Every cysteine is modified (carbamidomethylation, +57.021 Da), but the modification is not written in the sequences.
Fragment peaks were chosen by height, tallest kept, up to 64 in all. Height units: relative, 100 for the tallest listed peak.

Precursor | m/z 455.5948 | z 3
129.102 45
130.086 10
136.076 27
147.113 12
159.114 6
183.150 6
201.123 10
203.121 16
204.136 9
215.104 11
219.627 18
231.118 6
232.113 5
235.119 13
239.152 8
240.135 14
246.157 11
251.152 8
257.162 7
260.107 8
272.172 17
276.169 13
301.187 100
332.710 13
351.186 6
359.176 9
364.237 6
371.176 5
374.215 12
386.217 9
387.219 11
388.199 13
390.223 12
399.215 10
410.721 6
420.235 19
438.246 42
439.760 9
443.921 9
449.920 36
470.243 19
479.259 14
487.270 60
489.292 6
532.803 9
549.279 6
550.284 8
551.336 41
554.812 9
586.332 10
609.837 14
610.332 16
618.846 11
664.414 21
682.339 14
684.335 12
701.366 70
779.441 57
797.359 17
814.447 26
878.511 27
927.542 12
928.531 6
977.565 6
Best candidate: KQMVVDILHPGK (0.99)
Mods: none | Formula: C61H105N17O16S | Precursor error: -1.5 ppm | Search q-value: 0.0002 | Precursor neutral mass: 1363.763 Da | Residues the ladder does not order: none
Labelled peaks:
129.102: y1-H2O+
130.086: y1-NH3+
147.113: y1+
203.121: int. MV-CO
204.136: y2+
215.104: int. VD
219.627: y4++
231.118: int. MV
232.113: int. QM-CO
235.119: int. HP
239.152: b2-H2O+
240.135: b2-NH3+
251.152: int. LH
257.162: b2+
260.107: int. QM
276.169: y5++
301.187: y3+
332.710: y6++
351.186: b6++
359.176: int. QMV
364.237: int. ILH
371.176: b3-NH3+
388.199: b3+
390.223: y7++
399.215: b7-NH3++
420.235: y4-H2O+
438.246: y4+
439.760: y8++
449.920: parent-NH3+++
470.243: b4-NH3+
479.259: int. DILH
487.270: b4+
489.292: y9++
532.803: b9++
551.336: y5+
554.812: y10++
586.332: b5+
609.837: b11++
610.332: y11-NH3++
618.846: y11++
664.414: y6+
684.335: b6-NH3+
701.366: b6+
779.441: y7+
814.447: b7+
878.511: y8+
927.542: b8+
977.565: y9+

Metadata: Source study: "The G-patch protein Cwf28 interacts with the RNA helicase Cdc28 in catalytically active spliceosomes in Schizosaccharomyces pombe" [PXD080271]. This one is from Schizosaccharomyces pombe. The study asks which proteins associate with the essential fission yeast G-patch protein Cwf28, to place it within the spliceosome. Native Cwf28-containing complexes were isolated by tandem affinity purification from a TAP-tagged strain and identified by LC-MS/MS. Two biological replicates were each measured in technical duplicate, with no control pulldown. Sample conditions: strain: h- cwf28-TAP::KanMX4; genotype: Cwf28 C-terminally TAP-tagged; material: tandem affinity purification eluate from cells; treatment: bait: Cwf28-TAP; medium: YE + 5S, 32 °C; extract: tandem affinity purification, tryptic digest. Proteins were digested with trypsin. Peptides were fragmented with HCD and the spectra were recorded on LTQ Orbitrap Elite.